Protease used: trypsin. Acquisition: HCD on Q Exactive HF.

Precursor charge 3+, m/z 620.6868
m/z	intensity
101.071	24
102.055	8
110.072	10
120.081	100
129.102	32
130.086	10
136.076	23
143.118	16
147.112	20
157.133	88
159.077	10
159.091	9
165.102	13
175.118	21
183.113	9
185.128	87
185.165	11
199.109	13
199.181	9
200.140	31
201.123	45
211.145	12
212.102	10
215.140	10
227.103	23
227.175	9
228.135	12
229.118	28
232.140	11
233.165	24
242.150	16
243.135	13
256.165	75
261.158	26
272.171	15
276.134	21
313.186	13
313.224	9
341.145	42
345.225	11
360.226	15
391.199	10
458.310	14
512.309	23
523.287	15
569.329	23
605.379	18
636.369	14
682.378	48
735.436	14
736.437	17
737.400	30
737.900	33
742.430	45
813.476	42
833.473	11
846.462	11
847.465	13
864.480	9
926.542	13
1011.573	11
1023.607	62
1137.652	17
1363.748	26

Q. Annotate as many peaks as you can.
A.
120.081  F immonium
157.133  a2
185.128  b2
256.165  b3
1023.607  y9
682.378  y12(2+)
742.430  y6
813.476  y7
341.145  internal-PEN
737.900  y13-NH3(2+)
737.400  y13-H2O(2+)
1363.748  y12
261.158  internal-FL
233.165  internal-FL-CO
101.071  Q immonium
227.103  internal-PE
512.309  y9(2+)
569.329  y10(2+)
175.118  y1
605.379  y5
1137.652  y10
242.150  internal-LQ
458.310  y4
313.186  internal-ALQ
199.109  internal-PE-CO
211.145  internal-PL
232.140  y2
345.225  y3
110.072  H immonium
212.102  internal-NP
199.181  internal-LL-CO
227.175  internal-LL
102.055  E immonium

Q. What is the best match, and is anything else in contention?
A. AIALQPENPLAHFLLGR
Chance of being right: 0.99
Alternative assignments: none close
Probable second peptide in the scan: DLFQVIYNVK (2+, m/z 619.84): y1 147.112, b2 229.118, y3 360.226, y4 523.287, y5 636.369, y6 735.436